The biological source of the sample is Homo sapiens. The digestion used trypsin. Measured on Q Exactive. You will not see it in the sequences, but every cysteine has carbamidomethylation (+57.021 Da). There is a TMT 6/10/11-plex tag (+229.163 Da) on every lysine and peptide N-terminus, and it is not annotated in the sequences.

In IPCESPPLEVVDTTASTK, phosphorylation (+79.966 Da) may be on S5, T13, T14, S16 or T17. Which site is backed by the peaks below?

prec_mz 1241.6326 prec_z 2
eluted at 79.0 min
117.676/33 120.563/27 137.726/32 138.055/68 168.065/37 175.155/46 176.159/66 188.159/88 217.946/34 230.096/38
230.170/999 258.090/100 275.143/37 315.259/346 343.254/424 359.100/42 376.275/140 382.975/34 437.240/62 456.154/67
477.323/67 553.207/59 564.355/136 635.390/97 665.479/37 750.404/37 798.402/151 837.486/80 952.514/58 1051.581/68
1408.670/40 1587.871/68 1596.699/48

The fragment evidence, y6 at 837.486, y7 at 952.514 and y8 at 1051.581, agrees with S5 but not with T13. y6 at 837.486, y7 at 952.514 and y8 at 1051.581 will fit S5 but will not fit T14. y3 at 564.355, y4 at 635.390 and y6 at 837.486: consistent with S5, not with S16. The modification lies on S5, hence IPCES(+79.97)PPLEVVDTTASTK.

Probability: 99%
Fragment assignments: 376.275 (y1 +K); 477.323 (y2 +T); 564.355 (y3 +S); 635.390 (y4 +A); 837.486 (y6 +TT); 952.514 (y7 +D); 1051.581 (y8 +V); 343.254 (b1 +I); 798.402 (b5-H3PO4); 315.259 (a1); 230.096 (int. PC-CO); 258.090 (int. PC); 437.240 (int. PPLE); 230.170 (tag ion)